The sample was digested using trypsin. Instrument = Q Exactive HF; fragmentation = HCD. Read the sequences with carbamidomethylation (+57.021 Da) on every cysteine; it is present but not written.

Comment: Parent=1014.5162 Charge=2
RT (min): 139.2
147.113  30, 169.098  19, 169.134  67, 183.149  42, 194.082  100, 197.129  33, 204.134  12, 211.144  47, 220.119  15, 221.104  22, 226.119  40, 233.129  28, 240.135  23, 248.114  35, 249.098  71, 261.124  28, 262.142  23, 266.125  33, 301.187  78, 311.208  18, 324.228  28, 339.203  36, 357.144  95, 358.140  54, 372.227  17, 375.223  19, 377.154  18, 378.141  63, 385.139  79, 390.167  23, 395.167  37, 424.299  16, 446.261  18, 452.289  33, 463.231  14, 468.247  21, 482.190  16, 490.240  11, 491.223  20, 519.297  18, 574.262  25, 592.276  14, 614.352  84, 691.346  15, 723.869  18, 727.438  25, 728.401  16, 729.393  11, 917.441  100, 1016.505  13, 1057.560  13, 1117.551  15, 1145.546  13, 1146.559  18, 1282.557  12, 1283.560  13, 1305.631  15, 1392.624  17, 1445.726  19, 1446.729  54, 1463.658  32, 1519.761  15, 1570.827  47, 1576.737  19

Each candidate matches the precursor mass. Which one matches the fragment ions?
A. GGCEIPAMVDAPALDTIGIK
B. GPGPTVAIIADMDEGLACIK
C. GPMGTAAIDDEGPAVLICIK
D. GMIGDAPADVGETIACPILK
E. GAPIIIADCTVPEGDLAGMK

The peptide is GAPIIIADCTVPEGDLAGMK (E). Matches among the b and y ions: 1 for A, 2 for B, 2 for C, 1 for D and 12 for E.

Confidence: high, 99%
Peak labels: 147.113 y1 +K, 519.297 y5, 691.346 y7 +GD, 917.441 y9 +PE, 1016.505 y10 +V, 1117.551 y11 +T, 1392.624 y13 +DC, 1463.658 y14 +A, 1576.737 y15 +I, 226.119 b3 +GAP, 339.203 b4 +I, 452.289 b5 +I, 261.124 y2-NH3, 311.208 a4
Apparently also in the isolation window: QHEITLNSFDDLPAALDK (2+, m/z 1014.01): 262.142 y2, 266.125 b2, 375.223 y3, 395.167 b3, 446.261 y4, 614.352 y6, 727.438 y7, 1305.631 y12, 1519.761 y14